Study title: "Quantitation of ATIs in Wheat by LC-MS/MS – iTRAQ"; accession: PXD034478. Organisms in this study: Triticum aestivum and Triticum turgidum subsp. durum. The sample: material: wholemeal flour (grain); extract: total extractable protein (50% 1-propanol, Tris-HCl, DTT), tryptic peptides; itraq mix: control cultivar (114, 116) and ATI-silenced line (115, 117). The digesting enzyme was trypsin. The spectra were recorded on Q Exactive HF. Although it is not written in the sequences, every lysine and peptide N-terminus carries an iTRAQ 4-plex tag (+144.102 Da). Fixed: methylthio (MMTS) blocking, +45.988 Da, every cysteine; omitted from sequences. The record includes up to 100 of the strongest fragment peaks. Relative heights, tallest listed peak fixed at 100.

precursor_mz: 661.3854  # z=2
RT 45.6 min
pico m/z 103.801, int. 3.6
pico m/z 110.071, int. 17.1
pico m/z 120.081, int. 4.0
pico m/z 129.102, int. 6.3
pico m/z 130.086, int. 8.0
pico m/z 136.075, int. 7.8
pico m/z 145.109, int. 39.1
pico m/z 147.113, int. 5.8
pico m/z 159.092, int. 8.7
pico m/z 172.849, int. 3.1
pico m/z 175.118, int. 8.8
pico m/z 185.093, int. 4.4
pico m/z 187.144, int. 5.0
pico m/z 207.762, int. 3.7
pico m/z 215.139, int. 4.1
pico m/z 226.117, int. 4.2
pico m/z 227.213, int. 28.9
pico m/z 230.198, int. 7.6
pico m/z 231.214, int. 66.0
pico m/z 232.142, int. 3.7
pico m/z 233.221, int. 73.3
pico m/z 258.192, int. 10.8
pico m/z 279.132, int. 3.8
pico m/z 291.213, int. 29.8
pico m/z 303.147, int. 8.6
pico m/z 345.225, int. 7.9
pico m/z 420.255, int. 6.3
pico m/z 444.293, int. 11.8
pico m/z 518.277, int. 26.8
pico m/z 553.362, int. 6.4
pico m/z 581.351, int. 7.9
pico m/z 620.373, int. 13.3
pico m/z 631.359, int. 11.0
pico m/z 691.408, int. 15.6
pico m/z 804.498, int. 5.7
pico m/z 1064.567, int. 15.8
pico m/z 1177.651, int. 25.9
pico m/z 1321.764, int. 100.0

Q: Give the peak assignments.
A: 291.213 = y1 +K; 420.255 = y2 +E; 620.373 = y4 +SL; 691.408 = y5 +A; 804.498 = y6 +I; 1064.567 = y8 +ME; 258.192 = b1 +I; 518.277 = b3 +ME; 631.359 = b4 +I; 230.198 = a1; 1321.764 = precursor; 145.109 = tag ion

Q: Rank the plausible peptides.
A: IMEIASLEK
Assignment confidence: 99%

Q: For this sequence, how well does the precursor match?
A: The deviation from the calculated m/z of 661.3856 is -0.3 ppm.